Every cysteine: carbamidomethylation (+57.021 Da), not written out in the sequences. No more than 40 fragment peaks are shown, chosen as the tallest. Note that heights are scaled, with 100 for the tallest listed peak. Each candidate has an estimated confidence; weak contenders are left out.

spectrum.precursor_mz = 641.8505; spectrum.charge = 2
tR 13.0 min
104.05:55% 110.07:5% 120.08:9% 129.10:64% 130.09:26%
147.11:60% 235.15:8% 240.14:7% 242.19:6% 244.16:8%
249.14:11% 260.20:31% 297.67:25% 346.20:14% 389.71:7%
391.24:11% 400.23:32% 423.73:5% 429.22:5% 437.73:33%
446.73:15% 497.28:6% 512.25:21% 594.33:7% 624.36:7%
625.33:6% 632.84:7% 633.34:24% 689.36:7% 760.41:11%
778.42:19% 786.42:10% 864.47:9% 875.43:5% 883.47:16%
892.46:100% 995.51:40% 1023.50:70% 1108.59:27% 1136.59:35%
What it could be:
* RGVSPPPSNMLK (0.99)
Mods: none; Molecular formula: C55H95N17O16S; Monoisotopic mass: 1281.6863 Da; Precursor error: +0.1 ppm; Precursor neutral mass: 1281.686 Da
Peak identities: 104.05 is immonium M, 129.10 is y(1)-H2O, 130.09 is y(1)-NH3, 147.11 is y(1), 242.19 is y(2)-H2O, 260.20 is y(2), 297.67 is b(6)^2, 346.20 is b(7)^2, 389.71 is b(8)^2, 391.24 is y(3), 400.23 is b(4), 437.73 is b(9)-H2O^2, 446.73 is b(9)^2, 497.28 is b(5), 512.25 is b(10)^2, 594.33 is b(6), 632.84 is p-H2O^2, 633.34 is p-NH3^2, 689.36 is y(6), 760.41 is b(8)-H2O, 778.42 is b(8), 786.42 is y(7), 864.47 is a(9), 875.43 is b(9)-NH3, 883.47 is y(8), 892.46 is b(9), 995.51 is a(10), 1023.50 is b(10), 1108.59 is y(11)-H2O, 1136.59 is b(11)

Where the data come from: The digest was prepared with trypsin. What were the spectra measured on? Orbitrap Exploris 480.